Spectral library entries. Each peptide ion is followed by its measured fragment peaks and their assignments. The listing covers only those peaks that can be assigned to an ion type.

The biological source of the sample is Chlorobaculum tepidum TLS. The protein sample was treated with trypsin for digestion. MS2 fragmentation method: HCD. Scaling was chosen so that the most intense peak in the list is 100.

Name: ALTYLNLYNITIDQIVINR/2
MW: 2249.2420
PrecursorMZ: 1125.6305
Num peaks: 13
185.128 26 b2
215.139 19 internal-LT
229.118 21 internal-ID
268.165 28 b3-H2O
431.228 22 b4-H2O
501.313 38 y4
742.455 38 y6
857.486 22 y7
934.499 19 b8-H2O
1071.614 70 y9
1298.738 67 y11
1461.807 100 y12
1688.929 73 y14
Certainty: high, 99%

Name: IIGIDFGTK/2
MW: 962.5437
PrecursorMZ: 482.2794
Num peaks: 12
199.181 85 a2
227.175 11 b2
248.161 11 y2
286.139 10 internal-GID
305.182 19 y3
376.187 14 internal-IDF
434.240 8 y4-H2O
452.251 33 y4
567.275 13 y5
719.369 6 y7-H2O
737.382 100 y7
850.464 13 y8
Certainty: high, 99%

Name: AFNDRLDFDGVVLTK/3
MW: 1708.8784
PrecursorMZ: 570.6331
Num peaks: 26
191.118 100 a2
213.160 7 internal-VL
215.139 5 internal-LT
219.113 16 b2
230.150 10 y2-H2O
235.107 5 internal-DF-CO
248.160 45 y2
256.164 5 internal-GVV
263.103 7 internal-DF
314.207 6 internal-VLT
343.233 6 y3-H2O
361.245 34 y3
386.179 5 internal-NDR
460.313 25 y4
616.403 21 y6
631.861 8 y11^2+
689.372 8 y12^2+
731.430 22 y7
737.387 7 y13-H2O^2+
737.886 9 y13-NH3^2+
746.393 62 y13^2+
811.409 6 y14-NH3^2+
819.928 13 y14^2+
832.394 29 b7
878.500 12 y8
1151.509 10 b10
Certainty: high, 99%

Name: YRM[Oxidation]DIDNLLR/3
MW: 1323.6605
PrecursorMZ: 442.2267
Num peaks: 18
234.107 18 b3^2+
271.176 24 y2-NH3
288.203 91 y2
291.620 41 b4^2+
303.145 20 b2-NH3
320.171 19 b2
401.288 38 y3
419.172 9 internal-RM[Oxidation]D
467.206 15 b3
498.303 13 y4-NH3
515.330 62 y4
518.236 86 b4-CH4SO
582.234 100 b4
613.330 29 y5-NH3
630.357 83 y5
746.349 17 b6-CH4SO
810.344 14 b6
924.392 9 b7
Certainty: high, 99%

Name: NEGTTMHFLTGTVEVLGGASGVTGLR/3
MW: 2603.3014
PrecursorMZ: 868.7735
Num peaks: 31
183.113 5 internal-TV-H2O
185.165 5 internal-VL-CO
201.123 7 internal-TV
213.159 6 internal-VL
216.097 7 a2
226.082 5 b2-H2O
228.134 3 internal-LGG
229.118 12 internal-VE
244.092 13 b2
345.226 6 y3
429.245 3 y4-NH3
446.273 6 y4
602.362 15 y6
636.787 11 b12-H2O^2+
645.789 5 b12^2+
686.322 6 b13-H2O^2+
689.393 15 y7
760.431 9 y8
817.452 31 y9
856.467 6 y10-H2O
874.473 100 y10
918.376 7 b8
987.557 31 y11
1031.464 10 b9
1086.631 10 y12
1189.534 4 b11
1215.667 7 y13
1272.566 11 b12-H2O
1273.566 13 b12-H2O M+1
1290.578 8 b12
1518.691 9 b14
Certainty: high, 99%